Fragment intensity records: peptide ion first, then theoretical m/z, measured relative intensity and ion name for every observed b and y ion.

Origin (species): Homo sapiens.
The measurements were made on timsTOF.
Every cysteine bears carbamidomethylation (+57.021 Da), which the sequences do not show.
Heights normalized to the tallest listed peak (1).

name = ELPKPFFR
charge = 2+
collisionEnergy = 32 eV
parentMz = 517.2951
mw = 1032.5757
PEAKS
566.309 | 1.000 (y4)
791.456 | 0.259 (y6)
694.404 | 0.180 (y5)
322.187 | 0.154 (y2)
469.256 | 0.029 (y3)

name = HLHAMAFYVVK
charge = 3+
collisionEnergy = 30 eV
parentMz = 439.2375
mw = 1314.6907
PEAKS
388.209 | 1.000 (b3)
246.181 | 0.959 (y2)
661.324 | 0.897 (b6)
590.287 | 0.887 (b5)
808.392 | 0.732 (b7)
345.250 | 0.660 (y3)
459.246 | 0.526 (b4)
508.313 | 0.485 (y4)

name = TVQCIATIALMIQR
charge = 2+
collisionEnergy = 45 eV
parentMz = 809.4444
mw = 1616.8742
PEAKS
1016.592 | 1.000 (y9)
1129.676 | 0.565 (y10)
329.182 | 0.516 (b3)
547.302 | 0.491 (y4)
660.386 | 0.422 (y5)
844.507 | 0.379 (y7)
1071.587 | 0.360 (b10)
731.423 | 0.354 (y6)
416.262 | 0.292 (y3)
1417.765 | 0.280 (y12)
1289.707 | 0.217 (y11)
489.213 | 0.075 (b4)
945.555 | 0.068 (y8)

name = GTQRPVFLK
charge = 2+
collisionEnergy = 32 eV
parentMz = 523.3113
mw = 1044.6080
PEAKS
639.357 | 1.000 (b6)
786.426 | 0.799 (b7)
540.289 | 0.310 (b5)
899.510 | 0.248 (b8)
407.265 | 0.239 (y3)
443.236 | 0.239 (b4)
759.488 | 0.192 (y6)
287.135 | 0.180 (b3)
260.197 | 0.159 (y2)
506.334 | 0.156 (y4)
603.386 | 0.124 (y5)
887.546 | 0.068 (y7)

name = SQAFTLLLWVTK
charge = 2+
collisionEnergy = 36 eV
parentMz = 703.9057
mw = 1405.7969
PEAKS
533.308 | 1.000 (y4)
1120.677 | 0.824 (y9)
287.135 | 0.786 (b3)
248.160 | 0.756 (y2)
646.392 | 0.679 (y5)
1191.714 | 0.611 (y10)
216.098 | 0.527 (b2)
759.476 | 0.504 (y6)
535.251 | 0.359 (b5)
973.608 | 0.305 (y8)
648.335 | 0.290 (b6)
872.560 | 0.099 (y7)